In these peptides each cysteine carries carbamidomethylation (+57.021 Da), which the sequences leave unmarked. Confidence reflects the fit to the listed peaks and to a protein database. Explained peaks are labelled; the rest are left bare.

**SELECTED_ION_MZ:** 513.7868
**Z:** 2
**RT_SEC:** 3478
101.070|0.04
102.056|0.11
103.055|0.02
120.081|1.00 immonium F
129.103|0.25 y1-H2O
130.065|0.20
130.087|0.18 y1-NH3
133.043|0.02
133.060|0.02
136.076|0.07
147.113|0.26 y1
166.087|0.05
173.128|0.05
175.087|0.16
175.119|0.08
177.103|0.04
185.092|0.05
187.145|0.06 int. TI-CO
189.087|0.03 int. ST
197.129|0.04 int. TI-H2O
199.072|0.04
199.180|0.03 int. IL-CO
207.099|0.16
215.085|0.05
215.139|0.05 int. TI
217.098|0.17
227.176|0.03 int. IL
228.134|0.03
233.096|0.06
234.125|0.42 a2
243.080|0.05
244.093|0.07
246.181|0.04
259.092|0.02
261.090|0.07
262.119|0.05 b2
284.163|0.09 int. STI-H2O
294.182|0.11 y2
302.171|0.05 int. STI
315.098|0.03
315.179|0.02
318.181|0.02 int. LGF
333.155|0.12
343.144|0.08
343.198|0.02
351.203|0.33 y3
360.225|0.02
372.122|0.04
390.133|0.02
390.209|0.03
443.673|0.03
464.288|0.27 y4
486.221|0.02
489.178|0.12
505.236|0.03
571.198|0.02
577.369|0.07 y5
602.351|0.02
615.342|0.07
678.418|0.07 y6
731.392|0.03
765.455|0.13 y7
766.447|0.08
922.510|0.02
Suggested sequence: NFSTILGFK (confidence 0.99)
Modifications: none
Formula: C49H75N11O13
Calculated monoisotopic mass: 1025.5546 Da
Precursor error: +4.3 ppm
Backbone bonds with an ion: 7 of 8
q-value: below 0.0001
Protein: ATPase AAA-type core domain-containing protein (HMPREF9195_00831, A0AA87NRQ6)
Residues: 36-44
Order taken from the database: N1-F2
Likely interfering peptide: EMESSIMEELNVK (3+, m/z 513.58): 246.181 is y2; 261.090 is b2; 360.225 is y3; 390.133 is b3; 602.351 is y5; 731.392 is y6

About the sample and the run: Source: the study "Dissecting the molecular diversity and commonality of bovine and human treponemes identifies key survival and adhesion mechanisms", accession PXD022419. Recorded for this sample: material: cell pellet. Digestion of the proteins employed trypsin. Acquired on Q Exactive.